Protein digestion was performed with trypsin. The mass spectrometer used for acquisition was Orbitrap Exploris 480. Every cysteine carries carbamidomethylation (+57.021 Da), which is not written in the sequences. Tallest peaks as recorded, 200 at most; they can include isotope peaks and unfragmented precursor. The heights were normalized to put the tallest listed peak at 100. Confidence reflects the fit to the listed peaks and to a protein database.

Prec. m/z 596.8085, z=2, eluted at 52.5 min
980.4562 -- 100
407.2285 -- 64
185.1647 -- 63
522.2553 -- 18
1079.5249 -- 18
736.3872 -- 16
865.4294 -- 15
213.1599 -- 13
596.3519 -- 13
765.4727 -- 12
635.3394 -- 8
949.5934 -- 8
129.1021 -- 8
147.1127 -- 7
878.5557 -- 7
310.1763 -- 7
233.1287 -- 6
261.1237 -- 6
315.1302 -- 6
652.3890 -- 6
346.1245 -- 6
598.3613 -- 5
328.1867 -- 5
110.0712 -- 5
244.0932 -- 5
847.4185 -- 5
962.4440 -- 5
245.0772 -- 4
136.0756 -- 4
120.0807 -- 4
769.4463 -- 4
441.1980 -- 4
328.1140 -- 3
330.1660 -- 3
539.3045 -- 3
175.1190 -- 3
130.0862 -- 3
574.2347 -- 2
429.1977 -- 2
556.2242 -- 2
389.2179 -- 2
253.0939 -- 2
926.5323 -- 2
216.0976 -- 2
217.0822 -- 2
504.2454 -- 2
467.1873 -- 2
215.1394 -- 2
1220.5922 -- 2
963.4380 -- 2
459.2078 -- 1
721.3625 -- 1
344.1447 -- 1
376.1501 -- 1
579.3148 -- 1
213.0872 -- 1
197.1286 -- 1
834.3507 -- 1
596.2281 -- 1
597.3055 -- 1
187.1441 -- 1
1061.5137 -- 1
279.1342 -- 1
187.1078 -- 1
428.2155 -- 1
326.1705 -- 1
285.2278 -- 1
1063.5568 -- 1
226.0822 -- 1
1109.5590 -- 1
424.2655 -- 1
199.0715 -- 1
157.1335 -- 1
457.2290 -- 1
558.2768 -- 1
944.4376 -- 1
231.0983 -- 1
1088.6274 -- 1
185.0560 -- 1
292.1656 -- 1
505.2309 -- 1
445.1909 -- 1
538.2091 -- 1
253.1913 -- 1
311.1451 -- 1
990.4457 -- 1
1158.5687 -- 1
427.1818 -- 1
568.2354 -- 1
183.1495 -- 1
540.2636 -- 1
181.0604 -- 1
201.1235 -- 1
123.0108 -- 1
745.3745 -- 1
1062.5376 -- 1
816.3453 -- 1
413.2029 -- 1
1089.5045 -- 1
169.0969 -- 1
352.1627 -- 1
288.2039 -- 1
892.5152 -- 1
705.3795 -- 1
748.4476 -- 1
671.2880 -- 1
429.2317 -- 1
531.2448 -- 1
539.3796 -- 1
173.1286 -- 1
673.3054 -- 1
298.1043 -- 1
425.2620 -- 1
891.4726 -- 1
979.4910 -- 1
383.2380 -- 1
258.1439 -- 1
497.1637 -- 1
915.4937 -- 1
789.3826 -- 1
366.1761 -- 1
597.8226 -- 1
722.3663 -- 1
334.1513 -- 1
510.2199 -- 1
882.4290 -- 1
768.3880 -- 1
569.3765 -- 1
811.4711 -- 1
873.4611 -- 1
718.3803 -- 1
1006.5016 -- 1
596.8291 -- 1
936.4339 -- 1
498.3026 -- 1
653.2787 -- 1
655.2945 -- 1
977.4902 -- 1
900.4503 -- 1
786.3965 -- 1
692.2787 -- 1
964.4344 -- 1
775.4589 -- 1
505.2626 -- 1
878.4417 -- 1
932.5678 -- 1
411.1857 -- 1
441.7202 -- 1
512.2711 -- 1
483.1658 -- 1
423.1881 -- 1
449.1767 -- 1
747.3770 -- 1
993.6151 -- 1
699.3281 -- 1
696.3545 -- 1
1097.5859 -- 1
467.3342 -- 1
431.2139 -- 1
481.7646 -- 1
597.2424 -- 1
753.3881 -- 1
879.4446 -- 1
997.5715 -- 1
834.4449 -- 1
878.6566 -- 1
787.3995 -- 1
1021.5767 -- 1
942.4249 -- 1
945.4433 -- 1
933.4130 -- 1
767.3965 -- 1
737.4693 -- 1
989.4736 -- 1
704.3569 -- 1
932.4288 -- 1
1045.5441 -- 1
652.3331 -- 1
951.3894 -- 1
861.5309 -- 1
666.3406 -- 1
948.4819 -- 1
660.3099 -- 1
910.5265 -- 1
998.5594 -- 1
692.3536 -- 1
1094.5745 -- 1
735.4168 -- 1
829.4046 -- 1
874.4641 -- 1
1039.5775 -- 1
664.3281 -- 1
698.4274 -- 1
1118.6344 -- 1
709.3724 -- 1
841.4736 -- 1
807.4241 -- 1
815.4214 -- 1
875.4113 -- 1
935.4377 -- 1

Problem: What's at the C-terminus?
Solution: Lysine, i.e. K.

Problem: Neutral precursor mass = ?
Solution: Neutral mass = 2 × (m/z − 1.00728) = 1191.602 Da.

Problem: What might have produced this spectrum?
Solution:
1) LVDETIDPYK [99%]

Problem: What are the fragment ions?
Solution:
  129.1021 y(1)-H2O
  130.0862 y(1)-NH3
  136.0756 Imm-Y
  147.1127 y(1)
  185.1647 a(2)
  187.1441 int(TI-CO)
  197.1286 int(TI-H2O)
  213.0872 int(DP)
  213.1599 b(2)
  215.1394 int(TI)
  217.0822 int(DE-CO)
  231.0983 int(ET)
  233.1287 int(PY-CO)
  245.0772 int(DE)
  261.1237 int(PY)
  292.1656 y(2)-H2O
  310.1763 y(2)
  326.1705 int(IDP)
  328.1140 int(DET-H2O)
  328.1867 b(3)
  330.1660 int(TID)
  344.1447 int(VDE)
  346.1245 int(DET)
  376.1501 int(DPY)
  389.2179 y(3)-H2O
  407.2285 y(3)
  429.2317 a(4)
  445.1909 int(VDET)
  457.2290 b(4)
  459.2078 int(DETI)
  504.2454 y(4)-H2O
  505.2309 y(4)-NH3
  522.2553 y(4)
  540.2636 y(9)++
  558.2768 b(5)
  635.3394 y(5)
  718.3803 y(6)-H2O
  736.3872 y(6)
  847.4185 y(7)-H2O
  865.4294 y(7)
  962.4440 y(8)-H2O
  980.4562 y(8)
  1061.5137 y(9)-H2O
  1079.5249 y(9)

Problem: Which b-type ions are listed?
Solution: b2, b3, b4 and b5.

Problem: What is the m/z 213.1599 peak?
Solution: Assignment for m/z 213.1599: b(2), i.e. the first 2 residues (LV), charge 1+.